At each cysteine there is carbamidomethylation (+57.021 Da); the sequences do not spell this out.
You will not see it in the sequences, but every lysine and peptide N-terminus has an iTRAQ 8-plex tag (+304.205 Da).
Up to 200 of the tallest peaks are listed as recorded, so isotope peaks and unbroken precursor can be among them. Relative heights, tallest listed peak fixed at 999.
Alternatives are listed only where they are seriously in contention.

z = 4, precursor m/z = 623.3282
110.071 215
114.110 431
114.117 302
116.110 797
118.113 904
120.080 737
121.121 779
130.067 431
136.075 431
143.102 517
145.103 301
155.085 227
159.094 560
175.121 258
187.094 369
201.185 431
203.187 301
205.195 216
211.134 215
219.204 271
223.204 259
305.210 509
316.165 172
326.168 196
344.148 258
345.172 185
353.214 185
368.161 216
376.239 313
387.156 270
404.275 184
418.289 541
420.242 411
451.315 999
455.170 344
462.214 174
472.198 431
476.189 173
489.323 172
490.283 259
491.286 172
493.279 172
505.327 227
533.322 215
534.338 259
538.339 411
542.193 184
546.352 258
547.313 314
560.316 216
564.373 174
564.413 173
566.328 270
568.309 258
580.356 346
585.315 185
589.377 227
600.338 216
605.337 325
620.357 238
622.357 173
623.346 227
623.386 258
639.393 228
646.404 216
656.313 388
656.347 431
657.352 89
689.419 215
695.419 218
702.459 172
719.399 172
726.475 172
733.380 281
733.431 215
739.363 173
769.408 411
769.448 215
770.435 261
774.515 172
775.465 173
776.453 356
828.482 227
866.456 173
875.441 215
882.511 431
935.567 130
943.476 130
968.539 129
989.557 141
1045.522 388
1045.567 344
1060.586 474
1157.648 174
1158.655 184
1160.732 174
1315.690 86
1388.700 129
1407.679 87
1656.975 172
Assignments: 175.121 y1 +R, 769.408 y6, 882.511 y7 +L, 1045.567 y8 +Y, 1158.655 y9 +L, 1388.700 y11 +DD, 943.476 y15++, 605.337 b2 +WN, 733.380 b3 +Q, 110.071 imm H, 136.075 imm Y, 159.094 imm W, 114.110 tag reporter, 114.117 tag reporter, 116.110 tag reporter, 118.113 tag reporter, 121.121 tag reporter
ID: WNQQQLDDLYLIAICHR
ID confidence: strong
PTMs: only the fixed ones; Formula: C104[13C]7H172N31[15N]O31S; Monoisotopic mass: 2489.2792 Da; Cleavages seen: 8 of 16; From protein: m7GpppX diphosphatase (ST3GAL4, A0ABI7Z2D5); Taxon: Felis catus; Neutral mass: 2489.284 Da; Order not shown by the fragments: W1-N2, Q4-L6, I12-H16

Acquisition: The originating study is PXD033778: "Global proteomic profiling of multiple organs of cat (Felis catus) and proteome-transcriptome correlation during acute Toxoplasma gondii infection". This one is from Felis catus. Recorded for this sample: time: 7 days post-infection. The peptides result from digestion with trypsin. MS used: TripleTOF 5600.